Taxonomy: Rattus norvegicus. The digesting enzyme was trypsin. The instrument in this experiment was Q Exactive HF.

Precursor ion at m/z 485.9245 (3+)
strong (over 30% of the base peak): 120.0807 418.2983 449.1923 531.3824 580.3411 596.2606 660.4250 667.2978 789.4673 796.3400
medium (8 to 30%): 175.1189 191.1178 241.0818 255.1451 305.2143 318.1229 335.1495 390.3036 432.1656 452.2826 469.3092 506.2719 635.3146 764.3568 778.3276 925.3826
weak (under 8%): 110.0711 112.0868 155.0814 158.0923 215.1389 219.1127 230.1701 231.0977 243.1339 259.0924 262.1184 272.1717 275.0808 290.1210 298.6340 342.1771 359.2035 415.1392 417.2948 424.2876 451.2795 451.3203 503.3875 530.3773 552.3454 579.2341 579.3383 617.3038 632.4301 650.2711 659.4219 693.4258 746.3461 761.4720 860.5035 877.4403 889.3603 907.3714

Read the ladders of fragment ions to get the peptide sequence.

Neutral mass 1454.752 Da (precursor m/z 485.9245, 3+).

y-ion series, C-terminus onward, starting at 19.018 (water plus a proton):
y1 175.1189: +156.1011 = R
y2 335.1495: +160.0306 = C(+57.02)
y3 449.1923: +114.0428 = N
y4 596.2606: +147.0683 = F
y5 667.2978: +71.0372 = A
y6 796.3400: +129.0422 = E
y7 925.3826: +129.0426 = E
Last y ion to MH+: 530.38 = a mass that would fit L/I + L/I, after taking off the terminal +304.21

Beginning at a proton (1.007), read the b ions from the N-terminus:
b1 418.2983: +417.2910 = L/I with the terminal +304.21
b2 531.3824: +113.0841 = L/I
b3 660.4250: +129.0426 = E
b4 789.4673: +129.0423 = E
b5 860.5035: +71.0362 = A

Peptide match [TMTpro]-LLEEAFNC[Carbamidomethyl]R; calc. mass 1454.751 Da. The ladders do not distinguish L from I.

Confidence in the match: 99%
Identified fragments: 175.1189 = y1+, 335.1495 = y2+, 449.1923 = y3+, 596.2606 = y4+, 298.6340 = y4++, 667.2978 = y5+, 796.3400 = y6+, 925.3826 = y7+, 418.2983 = b1+, 531.3824 = b2+, 660.4250 = b3+, 789.4673 = b4+, 860.5035 = b5+, 158.0923 = y1-NH3+, 318.1229 = y2-NH3+, 432.1656 = y3-NH3+, 579.2341 = y4-NH3+, 290.1210 = y4-NH3++, 650.2711 = y5-NH3+, 778.3276 = y6-H2O+, 907.3714 = y7-H2O+, 390.3036 = a1+, 503.3875 = a2+, 632.4301 = a3+, 761.4720 = a4+, 191.1178 = internal-AF-CO, 215.1389 = internal-LE-CO, 219.1127 = internal-AF, 231.0977 = internal-EE-CO, 241.0818 = internal-EE-H2O, 243.1339 = internal-LE, 259.0924 = internal-EE, 262.1184 = internal-FN, 275.0808 = internal-NC[Carbamidomethyl], 112.0868 = immonium R-NH3, 120.0807 = immonium F, 305.2143 = whole tag